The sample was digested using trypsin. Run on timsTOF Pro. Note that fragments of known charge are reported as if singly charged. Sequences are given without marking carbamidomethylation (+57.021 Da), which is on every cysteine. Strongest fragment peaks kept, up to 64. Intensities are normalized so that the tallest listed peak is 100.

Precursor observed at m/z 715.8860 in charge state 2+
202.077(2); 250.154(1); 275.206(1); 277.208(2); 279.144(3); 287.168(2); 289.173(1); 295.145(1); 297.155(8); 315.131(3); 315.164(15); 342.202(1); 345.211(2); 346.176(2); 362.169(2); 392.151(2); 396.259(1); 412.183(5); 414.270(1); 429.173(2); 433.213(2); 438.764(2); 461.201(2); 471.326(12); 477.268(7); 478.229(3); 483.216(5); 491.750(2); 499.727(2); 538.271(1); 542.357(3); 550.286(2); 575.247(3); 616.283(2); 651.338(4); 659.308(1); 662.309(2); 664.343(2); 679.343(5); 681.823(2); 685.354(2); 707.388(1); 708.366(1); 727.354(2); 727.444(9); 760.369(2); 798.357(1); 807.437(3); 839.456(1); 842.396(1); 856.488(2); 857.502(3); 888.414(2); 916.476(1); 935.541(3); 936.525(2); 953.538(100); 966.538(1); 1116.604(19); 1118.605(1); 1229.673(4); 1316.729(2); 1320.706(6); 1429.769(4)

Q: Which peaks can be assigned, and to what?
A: y(2) +KK (275.206); y(4) +PV (471.326); y(5) +A (542.357); y(7) +GQ (727.444); y(8) +E (856.488); y(9) +P (953.538); y(9) 2+ (477.268); y(10) +Y (1116.604); y(11) +L (1229.673); y(12) +S (1316.729); b(3) +NSL (315.164); b(4) +Y (478.229); y(8)-NH3 (839.456); y(9)-H2O (935.541); y(9)-NH3 (936.525); y(10)-NH3 2+ (550.286); b(3)-H2O (297.155); b(4)-NH3 (461.201); a(3) (287.168); int EGQ (315.131); int APVK (396.259); int PEGQ (412.183); int PEGQA (483.216)

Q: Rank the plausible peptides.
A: NSLYPEGQAPVKK
Confidence: 0.99

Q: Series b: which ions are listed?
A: b3 and b4.

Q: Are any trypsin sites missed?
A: 1 left uncut: after K12.

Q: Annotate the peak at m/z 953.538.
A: At m/z 953.538 the ion is y(9), which denotes the last 9 residues (PEGQAPVKK), charge 1+.